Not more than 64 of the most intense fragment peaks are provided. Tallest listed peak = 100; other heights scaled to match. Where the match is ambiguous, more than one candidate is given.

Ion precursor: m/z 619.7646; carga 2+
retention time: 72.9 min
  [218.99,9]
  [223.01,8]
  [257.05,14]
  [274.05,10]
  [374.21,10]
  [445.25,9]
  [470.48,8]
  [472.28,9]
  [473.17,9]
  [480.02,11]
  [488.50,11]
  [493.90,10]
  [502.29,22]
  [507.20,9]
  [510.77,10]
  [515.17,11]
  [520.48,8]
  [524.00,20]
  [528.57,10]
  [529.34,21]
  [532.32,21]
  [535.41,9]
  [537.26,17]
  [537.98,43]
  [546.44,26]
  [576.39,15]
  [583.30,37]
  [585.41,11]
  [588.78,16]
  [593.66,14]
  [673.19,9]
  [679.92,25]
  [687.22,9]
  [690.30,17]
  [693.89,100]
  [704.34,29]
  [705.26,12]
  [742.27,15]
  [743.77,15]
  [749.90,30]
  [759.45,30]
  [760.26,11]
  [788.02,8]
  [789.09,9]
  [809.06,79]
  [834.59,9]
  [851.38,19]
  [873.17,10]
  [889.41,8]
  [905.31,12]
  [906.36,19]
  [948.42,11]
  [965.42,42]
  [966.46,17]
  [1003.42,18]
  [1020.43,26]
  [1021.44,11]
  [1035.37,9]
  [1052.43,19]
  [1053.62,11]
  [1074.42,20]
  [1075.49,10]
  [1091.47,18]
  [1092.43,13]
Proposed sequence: WSNFSHFNAE
How sure: 99%
Lower-ranked matches: none
Mods: none
Mass error: -0.5 ppm
Explained intensity: 34%
From protein: CTP synthase (ura7, O42644)
Taxon: Schizosaccharomyces pombe
Measured neutral mass: 1237.515 Da
Residues whose order the peaks leave open: S5-H6
Fragment matches: 218.99: y2, 704.34: y6, 851.38: y7, 965.42: y8, 1052.43: y9, 274.05: b2, 759.45: b6, 906.36: b7, 1020.43: b8, 1091.47: b9, 948.42: y8-17, 742.27: b6-17, 889.41: b7-17, 1003.42: b8-17, 1074.42: b9-17, 507.20: a4, 705.26: y6 M+1, 760.26: b6 M+1, 966.46: y8 M+1, 1021.44: b8 M+1, 1053.62: y9 M+1, 1075.49: b9-17 M+1, 1092.43: b9 M+1

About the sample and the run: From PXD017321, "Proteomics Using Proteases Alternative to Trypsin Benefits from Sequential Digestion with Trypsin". Species: Schizosaccharomyces pombe OY26. Recorded for this sample: strain: oy26; material: whole cell lysate; extract: in-gel digest with GluC. Enzyme used for proteolysis: Glu-C. MS2 spectra: CID, acquired on LTQ Orbitrap Elite. Low-resolution MS/MS; allow 0.5 m/z on fragment masses.